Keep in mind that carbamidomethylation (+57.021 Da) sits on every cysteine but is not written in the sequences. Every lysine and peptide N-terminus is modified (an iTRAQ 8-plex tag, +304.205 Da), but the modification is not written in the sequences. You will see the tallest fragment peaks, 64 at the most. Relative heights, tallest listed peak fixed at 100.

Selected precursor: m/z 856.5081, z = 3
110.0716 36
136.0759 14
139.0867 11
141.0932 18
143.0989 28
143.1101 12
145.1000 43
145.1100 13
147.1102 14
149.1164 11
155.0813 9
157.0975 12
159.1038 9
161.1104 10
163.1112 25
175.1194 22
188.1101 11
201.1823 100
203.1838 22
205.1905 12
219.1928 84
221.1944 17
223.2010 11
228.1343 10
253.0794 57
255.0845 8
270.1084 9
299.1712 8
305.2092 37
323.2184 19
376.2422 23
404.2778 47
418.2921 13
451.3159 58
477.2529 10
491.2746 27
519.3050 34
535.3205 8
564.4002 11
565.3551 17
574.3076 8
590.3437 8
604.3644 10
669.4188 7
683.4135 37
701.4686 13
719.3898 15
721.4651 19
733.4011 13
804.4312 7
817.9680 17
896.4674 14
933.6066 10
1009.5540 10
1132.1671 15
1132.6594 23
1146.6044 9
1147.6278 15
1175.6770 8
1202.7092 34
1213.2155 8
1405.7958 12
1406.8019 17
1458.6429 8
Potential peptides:
1) VDAETLKPGDLVGVNK, 99%
PTMs: only the fixed ones
Calculated monoisotopic mass: 2566.5098 Da
Precursor error: -2.9 ppm
Bond coverage: 9 of 15
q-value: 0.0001
Observed mass: 2566.502 Da
Residues whose order the peaks leave open: T5-K7, P8-D10, L11-V12, G13-V14
Peak annotations: 270.1084 = internal PGD, 404.2778 = b1, 451.3159 = y1, 519.3050 = b2, 565.3551 = y2, 590.3437 = b3, 683.4135 = b7++, 719.3898 = b4, 721.4651 = y4, 817.9680 = b10++, 933.6066 = y6, 1202.7092 = y9

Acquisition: The origin of the sample is Penaeus vannamei. Conditions of this sample: material: hepatopancreas; treatment: white spot syndrome virus infection; time: 12 h post infection. The digestion used trypsin. The instrument in this experiment was Q Exactive HF.